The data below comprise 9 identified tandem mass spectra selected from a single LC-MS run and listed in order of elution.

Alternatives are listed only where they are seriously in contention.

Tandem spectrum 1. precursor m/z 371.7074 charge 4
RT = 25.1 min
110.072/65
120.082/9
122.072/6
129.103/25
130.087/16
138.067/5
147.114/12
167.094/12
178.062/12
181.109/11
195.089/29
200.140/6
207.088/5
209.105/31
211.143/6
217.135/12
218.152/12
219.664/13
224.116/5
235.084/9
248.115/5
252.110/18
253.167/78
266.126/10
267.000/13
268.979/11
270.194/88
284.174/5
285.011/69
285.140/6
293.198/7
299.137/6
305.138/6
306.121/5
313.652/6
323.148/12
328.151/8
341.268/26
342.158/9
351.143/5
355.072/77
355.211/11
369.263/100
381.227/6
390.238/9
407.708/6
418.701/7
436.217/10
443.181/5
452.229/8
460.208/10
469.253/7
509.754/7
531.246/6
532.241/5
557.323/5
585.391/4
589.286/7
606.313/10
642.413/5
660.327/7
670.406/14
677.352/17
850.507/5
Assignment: IRVPFGHAHNHAK, very strong, 99%
Marked peaks:
369.26	b3
270.19	b2
253.17	b2-17
110.07	imm H
209.11	int(HA)
195.09	int(GH)
341.27	a3
129.10	y1-18
252.11	int(HN)
677.35	y6
130.09	y1-17
670.41	b6
147.11	y1
167.09	int(GH-28)
323.15	int(AHN)
218.15	y2
355.21	y3
181.11	int(HA-28)
460.21	int(HAHN)
606.31	y5
436.22	y8(2+)
266.13	int(GHA)
342.16	int(FGH)
120.08	imm F
452.23	y4-17
660.33	y6-17
509.75	y9(2+)
469.25	y4
589.29	y5-17
407.71	y7(2+)
200.14	y2-18
642.41	a6
224.12	int(HN-28)

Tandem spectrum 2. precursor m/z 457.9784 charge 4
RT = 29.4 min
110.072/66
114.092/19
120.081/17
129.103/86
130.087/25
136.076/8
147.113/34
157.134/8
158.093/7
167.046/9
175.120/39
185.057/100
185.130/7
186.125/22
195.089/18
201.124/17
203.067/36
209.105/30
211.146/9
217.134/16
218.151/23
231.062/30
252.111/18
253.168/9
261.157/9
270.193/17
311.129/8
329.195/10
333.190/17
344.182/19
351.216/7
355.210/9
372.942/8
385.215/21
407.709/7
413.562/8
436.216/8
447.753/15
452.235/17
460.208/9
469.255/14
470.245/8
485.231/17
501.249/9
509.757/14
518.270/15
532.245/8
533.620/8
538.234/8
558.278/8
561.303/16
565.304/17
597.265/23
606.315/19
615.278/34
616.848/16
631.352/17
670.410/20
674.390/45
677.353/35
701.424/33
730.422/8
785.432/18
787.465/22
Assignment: DDDIRVPFGHAHNHAK, very strong, 99%
Marked peaks:
129.10	y1-18
110.07	imm H
203.07	a2
677.35	y6
147.11	y1
615.28	b5
231.06	b2
130.09	y1-17
218.15	y2
597.27	b5-18
606.32	y5
452.24	y4-17
201.12	y2-17
120.08	imm F
509.76	y9(2+)
469.26	y4
355.21	y3
460.21	int(HAHN)
501.25	y9-17(2+)
436.22	y8(2+)
533.62	y14(3+)
558.28	y10(2+)
407.71	y7(2+)

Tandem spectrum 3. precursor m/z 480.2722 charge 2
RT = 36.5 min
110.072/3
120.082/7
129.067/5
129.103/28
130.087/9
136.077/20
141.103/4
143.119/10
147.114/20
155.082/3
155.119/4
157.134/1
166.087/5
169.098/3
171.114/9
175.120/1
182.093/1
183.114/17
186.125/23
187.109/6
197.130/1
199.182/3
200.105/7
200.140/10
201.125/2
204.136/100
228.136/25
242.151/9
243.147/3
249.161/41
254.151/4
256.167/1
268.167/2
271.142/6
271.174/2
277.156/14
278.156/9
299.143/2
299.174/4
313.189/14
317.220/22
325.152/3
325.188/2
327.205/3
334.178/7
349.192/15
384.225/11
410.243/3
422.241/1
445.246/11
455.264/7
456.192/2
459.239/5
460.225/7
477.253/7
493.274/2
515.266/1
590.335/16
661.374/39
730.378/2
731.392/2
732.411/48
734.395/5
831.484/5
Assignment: GAVAALQAMK, very strong, 99%
Marked peaks:
732.41	y7
661.37	y6
129.10	y1-18
228.14	b3
147.11	y1
590.34	y5
349.19	y3
313.19	int(ALQ)
384.23	int(AALQ)
200.14	a3
242.15	int(AVA)
130.09	y1-17
278.16	y2
460.23	y4-17
477.25	y4
831.48	y8
129.07	b2
459.24	y4-18
299.17	b4
256.17	int(AAL)

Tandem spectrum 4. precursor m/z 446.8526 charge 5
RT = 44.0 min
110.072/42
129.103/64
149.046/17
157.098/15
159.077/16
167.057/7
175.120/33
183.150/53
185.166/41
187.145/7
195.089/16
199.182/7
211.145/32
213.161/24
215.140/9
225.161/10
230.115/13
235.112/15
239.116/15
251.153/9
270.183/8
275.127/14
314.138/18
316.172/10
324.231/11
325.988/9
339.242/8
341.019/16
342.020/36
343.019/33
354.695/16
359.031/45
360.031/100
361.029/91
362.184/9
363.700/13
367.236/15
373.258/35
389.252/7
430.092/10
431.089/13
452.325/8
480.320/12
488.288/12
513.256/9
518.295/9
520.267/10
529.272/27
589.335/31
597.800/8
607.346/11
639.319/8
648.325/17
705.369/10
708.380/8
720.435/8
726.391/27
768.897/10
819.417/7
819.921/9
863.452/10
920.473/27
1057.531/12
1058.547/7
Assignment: GVLPLLTGAITHHGHHTDVVR, very strong, 99%
Marked peaks:
129.10	a2
110.07	imm H
373.26	y3
175.12	y1
589.34	y5
726.39	y6
920.47	y8
529.27	y9(2+)
648.33	y11(2+)
354.70	y6-18(2+)
367.24	b4
157.10	b2
363.70	y6(2+)
230.12	int(TGA)
488.29	y4
480.32	b5
1057.53	y9
324.23	int(LPL)
863.45	y7
520.27	y9-18(2+)
768.90	y14(2+)
819.92	y15(2+) M+1
339.24	a4
597.80	y10(2+)
452.33	a5
639.32	y11-18(2+)
270.18	b3
708.38	y6-18
819.42	y15(2+)

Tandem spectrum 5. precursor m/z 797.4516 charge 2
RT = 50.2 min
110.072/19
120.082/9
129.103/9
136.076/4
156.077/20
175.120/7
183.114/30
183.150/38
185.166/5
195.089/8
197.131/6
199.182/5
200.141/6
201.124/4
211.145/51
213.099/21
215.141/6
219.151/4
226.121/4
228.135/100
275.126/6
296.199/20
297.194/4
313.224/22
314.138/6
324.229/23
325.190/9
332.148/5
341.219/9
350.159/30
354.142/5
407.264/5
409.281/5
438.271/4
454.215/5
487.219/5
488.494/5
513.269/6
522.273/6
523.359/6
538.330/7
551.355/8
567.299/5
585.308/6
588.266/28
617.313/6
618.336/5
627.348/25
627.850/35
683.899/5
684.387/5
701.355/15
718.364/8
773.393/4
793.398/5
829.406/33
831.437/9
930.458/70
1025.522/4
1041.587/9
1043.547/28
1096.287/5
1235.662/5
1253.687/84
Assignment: AGVLPLLTGAITHHGH, very strong, 99%
Marked peaks:
228.14	b3
1253.69	y12
930.46	y9
211.15	int(LP)
183.15	int(LP-28)
627.85	y12(2+) M+1
829.41	y8
350.16	y3
588.27	y5
1043.55	y10
627.35	y12(2+)
324.23	int(LPL)
313.22	a4
213.10	y2
156.08	y1
110.07	imm H
701.36	y6
341.22	b4
551.36	b6
195.09	y2-18
200.14	a3
215.14	int(LT)
513.27	y10-18(2+)
275.13	int(HH)
197.13	int(LT-18)
522.27	y10(2+)
523.36	a6
1235.66	y12-18
618.34	y12-18(2+)
487.22	y4
332.15	y3-18
1025.52	y10-18
438.27	b5

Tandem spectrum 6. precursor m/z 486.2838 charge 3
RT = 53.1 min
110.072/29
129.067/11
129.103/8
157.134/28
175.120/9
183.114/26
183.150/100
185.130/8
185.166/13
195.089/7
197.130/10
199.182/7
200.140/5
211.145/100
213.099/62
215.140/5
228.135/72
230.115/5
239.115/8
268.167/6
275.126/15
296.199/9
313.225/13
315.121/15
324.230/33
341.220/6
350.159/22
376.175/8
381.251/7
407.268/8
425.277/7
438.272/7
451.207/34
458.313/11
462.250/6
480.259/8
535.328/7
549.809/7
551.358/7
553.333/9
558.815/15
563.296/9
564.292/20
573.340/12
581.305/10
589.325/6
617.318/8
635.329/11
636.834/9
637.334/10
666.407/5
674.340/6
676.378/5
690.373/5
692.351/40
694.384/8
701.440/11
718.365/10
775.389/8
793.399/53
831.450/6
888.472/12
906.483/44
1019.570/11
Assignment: AGVLPLLTGAITHHG, very strong, 99%
Marked peaks:
183.15	int(LP-28)
211.15	int(LP)
228.14	b3
213.10	y2
793.40	y8
906.48	y9
692.35	y7
451.21	y4
324.23	int(LPL)
110.07	imm H
157.13	int(AI-28)
350.16	y3
564.29	y5
275.13	int(HH)
558.82	y11(2+)
313.23	a4
888.47	y9-18
1019.57	y10
129.07	b2
635.33	y6
197.13	int(LT-18)
553.33	int(PLLTGA)
617.32	y6-18
775.39	y8-18
239.12	int(TH)
185.13	int(AI)
376.18	int(THH)
195.09	y2-18
549.81	y11-18(2+)
551.36	b6
438.27	b5
425.28	int(PLLT)
341.22	b4
674.34	y7-18
215.14	int(LT)
230.12	int(TGA)
200.14	a3

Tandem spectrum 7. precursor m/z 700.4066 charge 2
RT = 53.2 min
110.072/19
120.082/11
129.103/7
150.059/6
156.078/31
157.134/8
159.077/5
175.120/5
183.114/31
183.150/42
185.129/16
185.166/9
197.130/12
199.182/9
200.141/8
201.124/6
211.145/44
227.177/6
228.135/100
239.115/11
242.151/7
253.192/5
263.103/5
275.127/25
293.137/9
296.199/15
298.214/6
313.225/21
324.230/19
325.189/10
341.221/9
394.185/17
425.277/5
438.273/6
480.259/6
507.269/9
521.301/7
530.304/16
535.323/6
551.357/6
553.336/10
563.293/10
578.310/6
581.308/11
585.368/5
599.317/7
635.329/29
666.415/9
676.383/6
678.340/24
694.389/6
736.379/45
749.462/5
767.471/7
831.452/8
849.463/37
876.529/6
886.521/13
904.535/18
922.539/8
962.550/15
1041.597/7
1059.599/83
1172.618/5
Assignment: AGVLPLLTGAITHH, very strong, 99%
Marked peaks:
228.14	b3
1059.60	y10
736.38	y7
211.15	int(LP)
183.15	int(LP-28)
849.46	y8
156.08	y1
635.33	y6
275.13	y2-18
313.23	a4
110.07	imm H
324.23	int(LPL)
394.19	y3
185.13	int(AI)
530.30	y10(2+)
962.55	y9
239.12	int(TH)
553.34	int(PLLTGA)
293.14	y2
341.22	b4
507.27	y4
199.18	int(LL-28)
200.14	a3
157.13	int(AI-28)
831.45	y8-18
242.15	int(GAI)
1041.60	y10-18
521.30	y10-18(2+)
551.36	b6
438.27	b5
227.18	int(LL)
578.31	y5
425.28	int(PLLT)
159.08	int(TG)

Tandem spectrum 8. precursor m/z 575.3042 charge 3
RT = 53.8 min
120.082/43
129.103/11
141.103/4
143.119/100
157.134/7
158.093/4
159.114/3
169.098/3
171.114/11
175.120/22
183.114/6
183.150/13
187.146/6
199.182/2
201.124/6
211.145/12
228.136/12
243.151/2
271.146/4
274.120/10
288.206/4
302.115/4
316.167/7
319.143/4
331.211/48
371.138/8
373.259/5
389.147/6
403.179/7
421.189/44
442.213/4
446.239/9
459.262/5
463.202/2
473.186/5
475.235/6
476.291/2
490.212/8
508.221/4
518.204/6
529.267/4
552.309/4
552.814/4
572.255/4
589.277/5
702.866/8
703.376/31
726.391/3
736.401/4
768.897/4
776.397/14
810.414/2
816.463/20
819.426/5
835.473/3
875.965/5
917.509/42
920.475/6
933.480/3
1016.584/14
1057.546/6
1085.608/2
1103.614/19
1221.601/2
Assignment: [Acetyl]-IFNGFSVTLKEDGVR, strong, 90%
Marked peaks:
331.21	y3
120.08	imm F
917.51	y8
703.38	y6
175.12	y1
816.46	y7
1103.61	y10
776.40	y14-17(2+)
1016.58	y9
446.24	y4
702.87	y13-17(2+)
183.11	int(VT-18)
201.12	int(VT)
459.26	y8(2+)
158.09	y1-17
552.81	y10(2+) M+1
319.14	int(FNG)
552.31	y10(2+)
1085.61	y10-18

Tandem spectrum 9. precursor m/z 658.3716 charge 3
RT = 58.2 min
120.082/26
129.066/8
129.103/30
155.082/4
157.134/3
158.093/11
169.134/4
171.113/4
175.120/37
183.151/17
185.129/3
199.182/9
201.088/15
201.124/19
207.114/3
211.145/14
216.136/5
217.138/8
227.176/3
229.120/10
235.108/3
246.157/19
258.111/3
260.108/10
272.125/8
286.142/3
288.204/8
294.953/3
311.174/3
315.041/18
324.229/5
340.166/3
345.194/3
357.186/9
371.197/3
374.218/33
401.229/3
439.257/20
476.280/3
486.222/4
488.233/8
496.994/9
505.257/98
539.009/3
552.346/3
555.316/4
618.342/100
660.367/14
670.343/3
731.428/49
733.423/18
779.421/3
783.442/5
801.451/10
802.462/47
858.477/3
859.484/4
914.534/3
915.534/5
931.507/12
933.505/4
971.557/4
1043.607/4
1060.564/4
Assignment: FSKPILDLGAEALIMQAR, very strong, 99%
Marked peaks:
618.34	y5
505.26	y4
731.43	y6
802.46	y7
175.12	y1
374.22	y3
120.08	imm F
439.26	int(PILD)
201.12	int(LD-28)
246.16	y2
183.15	int(PI-28)
201.09	int(AE)
211.15	int(PI)
931.51	y8
158.09	y1-17
260.11	int(MQ)
801.45	b7
229.12	int(LD)
357.19	y3-17
199.18	int(IL-28)
488.23	y4-17
129.07	int(GA)
272.13	int(AEA)
324.23	int(PIL)
783.44	b7-18
216.14	int(SK)
971.56	b9
171.11	int(LG)
207.11	a2
401.23	b7(2+)
227.18	int(IL)
157.13	int(AL-28)
914.53	b8
345.19	b3-18
185.13	int(AL)
371.20	int(LGAE)
286.14	int(DLG)
235.11	b2
258.11	int(GAE)

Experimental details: The specimen is from Homo sapiens. Fragmentation type: HCD.